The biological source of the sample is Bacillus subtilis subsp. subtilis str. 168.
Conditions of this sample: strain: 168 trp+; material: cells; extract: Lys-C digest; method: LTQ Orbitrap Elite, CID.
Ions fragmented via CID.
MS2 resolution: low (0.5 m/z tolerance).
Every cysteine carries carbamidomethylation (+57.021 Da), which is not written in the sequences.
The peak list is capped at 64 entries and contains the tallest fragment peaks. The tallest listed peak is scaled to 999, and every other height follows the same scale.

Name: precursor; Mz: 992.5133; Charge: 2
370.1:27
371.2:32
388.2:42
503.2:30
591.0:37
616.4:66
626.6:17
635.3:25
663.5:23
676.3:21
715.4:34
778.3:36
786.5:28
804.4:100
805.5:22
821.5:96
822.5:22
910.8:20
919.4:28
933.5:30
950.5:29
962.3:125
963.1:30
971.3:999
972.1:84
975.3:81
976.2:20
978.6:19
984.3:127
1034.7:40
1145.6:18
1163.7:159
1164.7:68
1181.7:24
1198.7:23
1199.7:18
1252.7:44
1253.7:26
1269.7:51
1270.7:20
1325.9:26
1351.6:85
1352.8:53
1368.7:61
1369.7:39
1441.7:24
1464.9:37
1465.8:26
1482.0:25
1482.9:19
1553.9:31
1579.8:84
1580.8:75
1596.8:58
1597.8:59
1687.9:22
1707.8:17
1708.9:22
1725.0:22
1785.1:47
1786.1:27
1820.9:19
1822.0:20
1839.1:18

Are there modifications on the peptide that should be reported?
Yes. Reportable: carbamylation on the N-terminus.

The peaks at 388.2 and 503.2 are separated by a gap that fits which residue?
Peak-to-peak difference 115.0; matches aspartate (D), residue mass 115.0.

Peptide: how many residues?
Residue count: 16.

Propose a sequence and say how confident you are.
(carb)-RPFVYDETFAVLDQLK [strong, 85%]

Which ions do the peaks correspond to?
388.2 -> y3, 503.2 -> y4, 616.4 -> y5, 715.4 -> y6, 786.5 -> y7, 1034.7 -> y9, 1163.7 -> y10, 1441.7 -> y12, 1687.9 -> y14, 1785.1 -> y15, 821.5 -> b6, 950.5 -> b7, 1198.7 -> b9, 1269.7 -> b10, 635.3 -> b10(2+), 1368.7 -> b11, 1596.8 -> b13, 1725.0 -> b14, 371.2 -> y3-NH3, 1145.6 -> y10-H2O, 804.4 -> b6-NH3, 1181.7 -> b9-NH3, 1252.7 -> b10-NH3, 1351.6 -> b11-NH3, 1464.9 -> b12-NH3, 1579.8 -> b13-NH3, 1707.8 -> b14-NH3, 1820.9 -> b15-NH3, 805.5 -> b6-NH3 M+1, 822.5 -> b6 M+1, 1164.7 -> y10 M+1, 1199.7 -> b9 M+1, 1253.7 -> b10-NH3 M+1, 1270.7 -> b10 M+1, 1352.8 -> b11-NH3 M+1, 1369.7 -> b11 M+1, 1465.8 -> b12-NH3 M+1, 1580.8 -> b13-NH3 M+1, 1597.8 -> b13 M+1, 1708.9 -> b14-NH3 M+1, 1786.1 -> y15 M+1, 1822.0 -> b15-NH3 M+1

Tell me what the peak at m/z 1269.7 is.
Peak m/z 1269.7 -> b10: the first 10 residues (RPFVYDETFA), charge 1+.

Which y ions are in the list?
y3, y4, y5, y6, y7, y9, y10, y12, y14 and y15.

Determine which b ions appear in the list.
b6, b7, b9, b10, b11, b13 and b14.